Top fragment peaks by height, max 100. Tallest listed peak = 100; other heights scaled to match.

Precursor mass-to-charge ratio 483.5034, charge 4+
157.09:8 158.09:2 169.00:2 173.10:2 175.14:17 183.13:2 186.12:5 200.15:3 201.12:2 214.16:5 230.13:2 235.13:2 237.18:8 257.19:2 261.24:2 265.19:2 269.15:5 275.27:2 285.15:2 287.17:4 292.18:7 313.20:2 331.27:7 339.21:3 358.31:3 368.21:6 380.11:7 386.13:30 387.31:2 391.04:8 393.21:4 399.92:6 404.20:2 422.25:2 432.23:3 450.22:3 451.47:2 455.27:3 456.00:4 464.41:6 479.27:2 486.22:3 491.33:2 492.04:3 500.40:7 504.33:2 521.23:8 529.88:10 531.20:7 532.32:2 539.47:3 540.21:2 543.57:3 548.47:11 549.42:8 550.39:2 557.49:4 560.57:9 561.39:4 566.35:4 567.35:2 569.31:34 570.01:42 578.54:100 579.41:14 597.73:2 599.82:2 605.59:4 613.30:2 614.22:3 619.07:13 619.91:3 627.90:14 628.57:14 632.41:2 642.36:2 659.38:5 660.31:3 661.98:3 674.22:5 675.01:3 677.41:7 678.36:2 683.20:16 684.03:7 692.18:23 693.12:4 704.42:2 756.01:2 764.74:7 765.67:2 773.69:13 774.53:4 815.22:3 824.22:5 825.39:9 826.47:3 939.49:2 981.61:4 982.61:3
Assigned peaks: b2 (157.09); y1 (175.14); a3 (186.12); b3 (214.16); b4 (285.15); y2 (331.27); b5-H2O (368.21); y9^3+ or b5 (386.13); y8^2+ (529.88); y9-H2O^2+ (569.31); y9^2+ (578.54); y10-H2O^2+ (619.07); y10^2+ (627.90); b7-H2O (659.38); b7 (677.41); b7 13C (678.36); y11^2+ (692.18); y12^2+ (773.69)
Top hit: VGGATYQVPMEVRPDRR - almost certain, 99%
Monoisotopic mass: 1929.9843 Da
Mass error: +0.1 ppm
Share of listed intensity explained: 45%
Bond coverage: 10 of 16
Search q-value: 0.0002
Source protein: Small ribosomal subunit protein uS7 (rpsG, B8I5N6)
Species: Ruminiclostridium cellulolyticum
Neutral mass: 1929.984 Da
Order taken from the database: V1-G2, M10-D15

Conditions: Sample conditions: organism: Ruminiclostridium cellulolyticum + Desulfovibrio vulgaris + Methanospirillum hungatei + Methanosaeta concilii; strain: H10 + Hildenborough + JF-1 + GP6; material: cells (quad-culture cell pellet); medium: modified VM medium with 10 g/L cellulose. The protein sample was treated with trypsin for digestion. The spectra come from LTQ Orbitrap Elite, and fragmentation was by HCD. Fragment m/z values are accurate only to about 0.5.